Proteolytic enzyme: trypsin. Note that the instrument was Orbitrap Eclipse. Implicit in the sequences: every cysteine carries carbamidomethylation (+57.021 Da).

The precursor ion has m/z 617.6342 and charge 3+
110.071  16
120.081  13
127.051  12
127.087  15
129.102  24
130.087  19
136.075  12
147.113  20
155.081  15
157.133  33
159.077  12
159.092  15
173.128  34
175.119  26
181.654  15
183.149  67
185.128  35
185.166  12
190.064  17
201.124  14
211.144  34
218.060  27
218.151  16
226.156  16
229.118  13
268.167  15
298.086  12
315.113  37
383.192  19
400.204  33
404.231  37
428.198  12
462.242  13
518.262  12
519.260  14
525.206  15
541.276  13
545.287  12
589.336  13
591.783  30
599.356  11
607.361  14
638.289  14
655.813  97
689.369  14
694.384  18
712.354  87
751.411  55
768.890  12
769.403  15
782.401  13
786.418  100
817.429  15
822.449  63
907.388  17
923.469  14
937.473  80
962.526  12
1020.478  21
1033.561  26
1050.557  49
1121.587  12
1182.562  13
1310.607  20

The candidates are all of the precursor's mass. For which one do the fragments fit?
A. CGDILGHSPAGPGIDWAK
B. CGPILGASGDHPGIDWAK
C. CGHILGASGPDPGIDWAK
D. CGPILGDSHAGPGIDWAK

Which one? B, CGPILGASGDHPGIDWAK.

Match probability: 99%
Marked peaks: 147.113 -> y1, 218.151 -> y2, 404.231 -> y3, 519.260 -> y4, 689.369 -> y6, 786.418 -> y7, 923.469 -> y8, 462.242 -> y8 2+, 1182.562 -> y11, 591.783 -> y11 2+, 1310.607 -> y13, 655.813 -> y13 2+, 712.354 -> y14 2+, 768.890 -> y15 2+, 817.429 -> y16 2+, 545.287 -> y16 3+, 218.060 -> b2, 315.113 -> b3, 428.198 -> b4, 541.276 -> b5, 129.102 -> y1-H2O, 130.087 -> y1-NH3, 201.124 -> y2-NH3, 190.064 -> a2, 400.204 -> a4, 127.087 -> int. GP-CO, 155.081 -> int. GP, 159.077 -> int. AS, 183.149 -> int. PI-CO, 211.144 -> int. PI, 229.118 -> int. ID, 268.167 -> int. GPI, 383.192 -> int. PGID, 110.071 -> immonium H, 159.092 -> immonium W